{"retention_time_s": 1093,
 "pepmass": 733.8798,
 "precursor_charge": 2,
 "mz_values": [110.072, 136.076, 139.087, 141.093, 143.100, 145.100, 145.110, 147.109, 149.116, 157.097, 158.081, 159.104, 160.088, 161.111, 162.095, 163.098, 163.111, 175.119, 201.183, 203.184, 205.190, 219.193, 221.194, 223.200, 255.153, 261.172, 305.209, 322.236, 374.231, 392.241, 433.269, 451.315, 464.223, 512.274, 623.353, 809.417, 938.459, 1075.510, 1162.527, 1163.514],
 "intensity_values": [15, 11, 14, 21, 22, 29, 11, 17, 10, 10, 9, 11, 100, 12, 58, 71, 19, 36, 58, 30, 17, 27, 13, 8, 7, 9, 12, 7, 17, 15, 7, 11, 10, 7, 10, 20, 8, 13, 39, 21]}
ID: [iTRAQ8plex]-SHEGETAYIR (0.99)
Theoretical neutral mass: 1465.7468 Da
Error: -1.2 ppm
Matched intensity: 17%
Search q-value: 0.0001
From protein: Serine/arginine-rich splicing factor 1 (SRSF1, Q07955)
Organism: Homo sapiens
Order not fixed by the main ion series: G4-E5, T6-I9
Fragment assignments: {"imm H": 110.07, "imm Y": 136.08, "y1": 175.12, "b1": 392.24, "b6-H2O++": 464.22, "y5": 623.35, "y7": 809.42, "y8": 938.46, "y9": 1075.51}

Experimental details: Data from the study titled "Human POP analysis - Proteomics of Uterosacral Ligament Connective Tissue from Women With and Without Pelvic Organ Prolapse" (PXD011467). The specimen is from Homo sapiens. The sample: material: uterosacral ligament connective tissue. Peptides were produced with trypsin as the protease. The experiment used Q Exactive as its mass spectrometer.